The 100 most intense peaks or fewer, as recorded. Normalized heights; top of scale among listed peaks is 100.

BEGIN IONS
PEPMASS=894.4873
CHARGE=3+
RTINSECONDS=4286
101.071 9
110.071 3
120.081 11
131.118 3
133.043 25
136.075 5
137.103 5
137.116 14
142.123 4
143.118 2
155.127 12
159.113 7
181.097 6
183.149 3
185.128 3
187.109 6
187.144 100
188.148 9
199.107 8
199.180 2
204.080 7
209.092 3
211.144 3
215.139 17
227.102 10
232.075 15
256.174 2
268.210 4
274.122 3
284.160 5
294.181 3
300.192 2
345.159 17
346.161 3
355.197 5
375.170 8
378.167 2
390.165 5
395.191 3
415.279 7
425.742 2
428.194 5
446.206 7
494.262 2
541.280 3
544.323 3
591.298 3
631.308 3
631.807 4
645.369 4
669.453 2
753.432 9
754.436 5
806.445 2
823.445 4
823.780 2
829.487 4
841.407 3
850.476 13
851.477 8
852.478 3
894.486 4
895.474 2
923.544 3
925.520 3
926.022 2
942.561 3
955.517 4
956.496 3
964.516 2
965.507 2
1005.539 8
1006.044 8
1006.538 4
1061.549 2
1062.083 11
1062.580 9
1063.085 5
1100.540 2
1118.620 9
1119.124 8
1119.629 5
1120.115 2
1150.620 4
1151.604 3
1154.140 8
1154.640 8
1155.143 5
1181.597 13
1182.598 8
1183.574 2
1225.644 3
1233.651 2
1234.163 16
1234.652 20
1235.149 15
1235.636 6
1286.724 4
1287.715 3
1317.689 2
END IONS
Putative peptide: TIC(+57.02)ALIC(+57.02)GR(+10.01)PIVK(+8.01)PEYFTEFLK(+8.01)
Certainty: secure
Next best: none
Elemental formula: C105[13C]18H195N21[15N]8O32S2
Monoisotopic mass: 2680.4331 Da
Error: +2.6 ppm
Organism: Homo sapiens
Neutral mass: 2680.440 Da
Residues the ladder does not order: T1-I2, G8-K13, P14-F17
Peak labels: 187.144 [a_2]; 133.043 [immonium C(cam)]; 215.139 [b_2]; 345.159 [internal IC(+57.02)A]; 1234.163 [y_20++]; 232.075 [internal C(+57.02)A]; 137.116 [y_1-H2O]; 1181.597 [y_9]; 155.127 [y_1]; 120.081 [immonium F]; 1062.083 [y_17++]; 227.102 [internal PE]; 1062.580 [y_17++ isotope]; 188.148 [a_2 isotope]; 1118.620 [y_18++]; 375.170 [b_3]; 1005.539 [y_16++]; 1119.124 [y_18++ isotope]; 1006.044 [y_16++ isotope]; 1154.140 [y_19++]; 199.107 [internal PE-CO]; 1154.640 [y_19++ isotope]; 1182.598 [y_9 isotope]; 446.206 [b_4]; 204.080 [internal C(+57.02)A-CO]; 415.279 [y_3]; 1119.629 [y_18++ 2nd isotope]; 1063.085 [y_17++ 2nd isotope]; 428.194 [b_4-H2O]; 136.075 [immonium Y]; 390.165 [internal PEY]; 1155.143 [y_19++ 2nd isotope]; 1006.538 [y_16++ 2nd isotope]; 645.369 [y_5]; 268.210 [y_2]; 894.486 [prec+++]; 209.092 [internal PE-H2O]; 544.323 [y_4]; 591.298 [y_9++]; 274.122 [internal IC(+57.02)]; 185.128 [internal AL]; 541.280 [b_5-H2O]; 346.161 [internal IC(+57.02)A isotope]; 925.520 [y_15++]; 211.144 [internal PI]; 183.149 [internal PI-CO]; 1225.644 [y_20-NH3++]; 378.167 [internal FTE]; 926.022 [y_15++ isotope]

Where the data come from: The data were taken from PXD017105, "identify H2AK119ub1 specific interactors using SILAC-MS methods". organism=Homo sapiens. Sample conditions: strain: HEK293T; material: nuclear extract pull-down; extract: mononucleosome pull-down, in-gel digest; bait: H2AK119ub1 mononucleosome and unmodified H2A mononucleosome mixed. Proteins were digested with trypsin. Data were collected with HCD fragmentation on Q Exactive.